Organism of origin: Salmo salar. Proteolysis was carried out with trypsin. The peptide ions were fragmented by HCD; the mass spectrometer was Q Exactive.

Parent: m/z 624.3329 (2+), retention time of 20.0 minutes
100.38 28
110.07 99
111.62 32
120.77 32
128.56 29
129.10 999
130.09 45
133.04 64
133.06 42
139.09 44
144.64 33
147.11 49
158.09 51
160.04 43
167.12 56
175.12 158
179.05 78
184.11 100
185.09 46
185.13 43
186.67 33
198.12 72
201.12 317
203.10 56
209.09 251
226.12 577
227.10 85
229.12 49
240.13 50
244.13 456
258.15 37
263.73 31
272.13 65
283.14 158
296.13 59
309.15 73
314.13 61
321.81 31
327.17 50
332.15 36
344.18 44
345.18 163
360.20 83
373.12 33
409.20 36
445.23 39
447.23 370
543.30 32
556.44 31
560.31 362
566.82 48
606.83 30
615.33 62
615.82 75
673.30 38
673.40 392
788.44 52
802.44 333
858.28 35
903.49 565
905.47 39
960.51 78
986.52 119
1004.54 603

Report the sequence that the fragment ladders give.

The precursor appears at m/z 624.3329 with charge 2+; its neutral mass is 1246.651 Da.

The y series is read from the C-terminus and starts from water plus a proton (19.018):
y1 175.12: +156.10 = R
y3 360.20: +185.08 = a gap consistent with A + N, or G + Q
y4 447.23: +87.03 = S
y5 560.31: +113.08 = L/I
y6 673.40: +113.09 = L/I
y7 802.44: +129.04 = E
y8 903.49: +101.05 = T
y9 1004.54: +101.05 = T
What remains between the final y ion and the whole peptide (MH+)? 243.12 = a gap consistent with D + K, or G + W, or R + S

b series, read from the N-terminus, beginning at a proton (1.007):
b2 244.13: +243.12 = a gap consistent with D + K, or R + S
b3 345.18: +101.05 = T

Result: <gap 243.12>TTELLS<gap 185.08>R, incomplete where a mass is shown. Mass does not tell L from I, so L stands for either.

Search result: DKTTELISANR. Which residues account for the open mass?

DK accounts for the 243.12 gap (calc. 243.122).
AN accounts for the 185.08 gap (calc. 185.080).
Its calculated mass is 1246.652 Da, and the precursor gives 1246.651.

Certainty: very high
What each peak is:
158.09  y1-NH3
175.12  y1
185.09  int TT-H2O
201.12  int IS
203.10  int TT
226.12  b2-H2O
227.10  b2-NH3
244.13  b2
272.13  y2-NH3
314.13  int TTE-H2O
327.17  b3-H2O
332.15  int TTE
344.18  int TEL
345.18  b3
360.20  y3
445.23  int TTEL
447.23  y4
543.30  y5-NH3
560.31  y5
566.82  y10²⁺
615.33  p-H2O²⁺
615.82  p-NH3²⁺
673.40  y6
802.44  y7
903.49  y8
986.52  y9-H2O
1004.54  y9